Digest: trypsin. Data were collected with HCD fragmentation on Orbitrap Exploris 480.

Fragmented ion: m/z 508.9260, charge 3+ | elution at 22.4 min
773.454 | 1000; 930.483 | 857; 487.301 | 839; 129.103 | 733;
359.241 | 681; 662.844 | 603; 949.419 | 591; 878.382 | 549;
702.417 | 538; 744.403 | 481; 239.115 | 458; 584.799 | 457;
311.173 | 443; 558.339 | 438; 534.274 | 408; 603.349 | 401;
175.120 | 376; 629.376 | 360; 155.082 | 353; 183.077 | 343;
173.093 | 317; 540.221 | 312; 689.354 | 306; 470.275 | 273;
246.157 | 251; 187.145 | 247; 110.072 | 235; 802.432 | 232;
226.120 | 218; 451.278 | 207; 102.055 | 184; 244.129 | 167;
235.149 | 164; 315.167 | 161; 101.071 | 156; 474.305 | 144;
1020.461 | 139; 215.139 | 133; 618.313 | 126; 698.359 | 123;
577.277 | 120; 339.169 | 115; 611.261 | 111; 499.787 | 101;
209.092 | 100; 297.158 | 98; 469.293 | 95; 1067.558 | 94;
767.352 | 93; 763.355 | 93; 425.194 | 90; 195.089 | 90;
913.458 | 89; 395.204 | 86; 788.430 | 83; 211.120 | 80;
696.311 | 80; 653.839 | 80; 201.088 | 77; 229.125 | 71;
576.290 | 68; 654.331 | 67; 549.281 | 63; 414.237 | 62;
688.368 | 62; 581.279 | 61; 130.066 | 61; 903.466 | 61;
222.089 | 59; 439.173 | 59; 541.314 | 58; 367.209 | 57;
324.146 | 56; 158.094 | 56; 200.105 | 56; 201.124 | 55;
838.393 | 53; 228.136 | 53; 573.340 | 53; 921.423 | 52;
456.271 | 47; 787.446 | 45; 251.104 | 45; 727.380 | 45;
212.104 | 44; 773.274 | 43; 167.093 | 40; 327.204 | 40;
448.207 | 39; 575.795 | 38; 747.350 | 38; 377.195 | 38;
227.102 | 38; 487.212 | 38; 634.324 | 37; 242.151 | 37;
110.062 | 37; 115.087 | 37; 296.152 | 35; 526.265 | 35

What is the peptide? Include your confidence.
EAGVTHWDAAQLAR - near certain

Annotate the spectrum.
101.071 immonium Q | 102.055 a(1) | 110.072 immonium H | 158.094 y(1)-NH3 | 173.093 a(2) | 175.120 y(1) | 183.077 b(2)-H2O | 200.105 internal AQ | 201.088 b(2) | 201.124 internal VT | 211.120 internal TH-CO | 228.136 internal AGV | 239.115 internal TH | 242.151 internal QL | 246.157 y(2) | 296.152 internal HW-CO | 324.146 internal HW | 339.169 b(4)-H2O | 359.241 y(3) | 395.204 internal GVTH | 425.194 internal THW | 439.173 internal HWD | 469.293 y(4)-H2O | 470.275 y(4)-NH3 | 487.301 y(4) | 534.274 y(9)(2+) | 540.221 internal THWD | 541.314 y(5)-NH3 | 558.339 y(5) | 575.795 y(10)-H2O(2+) | 576.290 y(10)-NH3(2+) | 577.277 b(6)-H2O | 584.799 y(10)(2+) | 629.376 y(6) | 653.839 y(12)-H2O(2+) | 654.331 y(12)-NH3(2+) | 662.844 y(12)(2+) | 689.354 y(13)-H2O(2+) | 698.359 y(13)(2+) | 727.380 y(7)-NH3 | 744.403 y(7) | 763.355 b(7)-H2O | 878.382 b(8)-H2O | 913.458 y(8)-NH3 | 930.483 y(8) | 949.419 b(9)-H2O | 1020.461 b(10)-H2O

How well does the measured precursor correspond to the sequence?
m/z (calc) = 508.9233; error = +5.3 ppm.

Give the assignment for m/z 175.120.
m/z 175.120 is y(1): the last residue (R), charge 1+.

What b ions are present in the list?
b2.